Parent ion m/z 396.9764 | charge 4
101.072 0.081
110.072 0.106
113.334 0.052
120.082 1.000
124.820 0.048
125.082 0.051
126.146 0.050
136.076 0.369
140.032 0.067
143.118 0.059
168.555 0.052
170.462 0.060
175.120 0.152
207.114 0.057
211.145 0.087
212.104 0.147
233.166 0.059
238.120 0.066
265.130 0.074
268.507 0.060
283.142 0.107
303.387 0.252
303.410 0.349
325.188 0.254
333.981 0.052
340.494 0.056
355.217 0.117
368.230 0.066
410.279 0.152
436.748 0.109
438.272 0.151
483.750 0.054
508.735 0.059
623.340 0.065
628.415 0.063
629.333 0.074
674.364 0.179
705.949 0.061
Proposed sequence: LPNIFQYAGHIRR
Confidence: firm, 99%
Not ruled out: n/a
Mods: none | Formula: C73H113N23O17 | Mass error: +5.0 ppm | Backbone bonds with an ion: 6 of 12 | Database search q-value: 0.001 | Source protein: LD43650p (Mtch, Q9V3Y4) | Neutral mass: 1583.876 Da
Fragment assignments: 175.120 is y(1), 355.217 is y(6)++, 436.748 is y(7)++, 211.145 is b(2), 325.188 is b(3), 438.272 is b(4), 410.279 is a(4), 212.104 is int PN, 101.072 is immonium Q, 110.072 is immonium H, 120.082 is immonium F, 136.076 is immonium Y

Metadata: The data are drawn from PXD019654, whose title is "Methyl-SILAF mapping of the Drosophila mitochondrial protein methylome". Species of origin: Drosophila melanogaster. Proteolysis: trypsin. Which fragmentation method? HCD.